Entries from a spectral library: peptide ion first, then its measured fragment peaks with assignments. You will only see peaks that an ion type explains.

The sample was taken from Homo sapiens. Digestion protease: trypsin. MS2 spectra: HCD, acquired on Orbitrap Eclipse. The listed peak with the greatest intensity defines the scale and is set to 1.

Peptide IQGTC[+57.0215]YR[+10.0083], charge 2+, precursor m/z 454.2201
301.096: 0.120 = int GTC[+57.0215]-H2O
319.105: 0.056 = int GTC[+57.0215]
324.643: 0.021 = y5-H2O 2+
348.190: 0.229 = y2
388.673: 0.200 = y6-H2O 2+
508.223: 0.172 = y3
591.257: 0.025 = y4-H2O
609.271: 0.109 = y4
648.275: 0.129 = y5-H2O
666.290: 1.000 = y5
776.334: 0.106 = y6-H2O
777.324: 0.332 = y6-NH3
794.349: 0.385 = y6
Posterior probability: 99%